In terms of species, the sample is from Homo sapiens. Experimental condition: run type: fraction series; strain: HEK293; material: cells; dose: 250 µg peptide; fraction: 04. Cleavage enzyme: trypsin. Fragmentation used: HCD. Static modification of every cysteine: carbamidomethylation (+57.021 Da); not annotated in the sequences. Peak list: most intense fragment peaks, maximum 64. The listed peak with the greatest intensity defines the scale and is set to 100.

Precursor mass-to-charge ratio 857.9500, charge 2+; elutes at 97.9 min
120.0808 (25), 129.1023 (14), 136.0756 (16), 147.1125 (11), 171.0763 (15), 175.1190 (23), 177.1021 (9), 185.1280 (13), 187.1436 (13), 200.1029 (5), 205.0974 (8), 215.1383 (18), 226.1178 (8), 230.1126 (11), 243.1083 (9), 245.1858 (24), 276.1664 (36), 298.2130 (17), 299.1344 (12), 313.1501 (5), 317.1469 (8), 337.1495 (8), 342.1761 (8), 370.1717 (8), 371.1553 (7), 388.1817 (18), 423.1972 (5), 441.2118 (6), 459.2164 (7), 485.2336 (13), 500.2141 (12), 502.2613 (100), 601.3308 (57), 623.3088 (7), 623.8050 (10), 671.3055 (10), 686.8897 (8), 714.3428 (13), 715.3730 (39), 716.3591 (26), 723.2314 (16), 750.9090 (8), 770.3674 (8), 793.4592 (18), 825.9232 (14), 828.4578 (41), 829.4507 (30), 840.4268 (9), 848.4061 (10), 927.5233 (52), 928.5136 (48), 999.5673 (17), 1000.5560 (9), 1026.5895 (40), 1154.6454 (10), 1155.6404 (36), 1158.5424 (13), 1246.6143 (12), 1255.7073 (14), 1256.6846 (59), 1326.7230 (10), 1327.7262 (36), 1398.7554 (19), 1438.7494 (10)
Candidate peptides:
1. STQAATQ(deam)VVLNVPETR [99%]
Modifications: deamidation on Q7
Error: -2.5 ppm
Bond coverage: 12 of 15
Protein match: Mitochondrial-processing peptidase subunit beta (PMPCB, O75439)
Organism: Homo sapiens
Order taken from the database: S1-Q3, P13-E14
Explained peaks:
175.1190 y1
276.1664 y2
502.2613 y4
601.3308 y5
715.3730 y6
828.4578 y7
927.5233 y8
1026.5895 y9
1155.6404 y10
1256.6846 y11
1327.7262 y12
1398.7554 y13
317.1469 b3
388.1817 b4
459.2164 b5
485.2336 y4-17
171.0763 b2-18
299.1344 b3-18
370.1717 b4-18
371.1553 b4-17
441.2118 b5-18
671.3055 b7-18
770.3674 b8-18
200.1029 int(QA)
230.1126 int(TQ)